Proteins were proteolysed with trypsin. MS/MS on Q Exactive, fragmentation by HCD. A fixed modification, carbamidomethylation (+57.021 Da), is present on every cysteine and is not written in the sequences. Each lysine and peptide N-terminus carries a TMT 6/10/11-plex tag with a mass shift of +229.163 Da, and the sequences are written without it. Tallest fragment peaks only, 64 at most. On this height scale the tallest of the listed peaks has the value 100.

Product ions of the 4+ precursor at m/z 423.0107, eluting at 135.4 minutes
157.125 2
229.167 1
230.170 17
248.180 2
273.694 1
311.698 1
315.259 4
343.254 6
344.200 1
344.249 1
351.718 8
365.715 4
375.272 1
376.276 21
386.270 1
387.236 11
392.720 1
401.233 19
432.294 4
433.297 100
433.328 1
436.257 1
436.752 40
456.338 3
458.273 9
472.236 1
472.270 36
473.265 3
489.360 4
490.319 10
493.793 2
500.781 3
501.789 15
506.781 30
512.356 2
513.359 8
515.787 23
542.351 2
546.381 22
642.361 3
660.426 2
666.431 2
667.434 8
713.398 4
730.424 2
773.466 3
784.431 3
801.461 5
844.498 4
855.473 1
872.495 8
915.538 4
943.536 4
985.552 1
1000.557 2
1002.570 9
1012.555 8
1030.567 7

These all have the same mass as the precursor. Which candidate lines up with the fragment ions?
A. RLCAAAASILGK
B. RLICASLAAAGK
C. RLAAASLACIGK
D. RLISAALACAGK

Candidate A: RLCAAAASILGK. Matching the b and y ions to the spectrum gives 15 for A, 3 for B, 5 for C and 3 for D.

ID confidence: 0.99
Peak labels: {"433.30": "y2", "436.75": "b6^2", "472.27": "b7^2", "506.78": "b8-18^2", "515.79": "b8^2", "546.38": "y3", "376.28": "y1", "401.23": "b5^2", "230.17": "whole tag", "1002.57": "a8", "872.50": "b6", "1012.56": "b8-18", "1030.57": "b8", "801.46": "b5", "365.72": "b4^2", "713.40": "b4-17", "943.54": "b7", "915.54": "a7", "844.50": "a6", "773.47": "a5", "784.43": "b5-17", "642.36": "b3-17", "730.42": "b4", "855.47": "b6-17", "273.69": "y3^2", "392.72": "b5-17^2", "386.27": "b1"}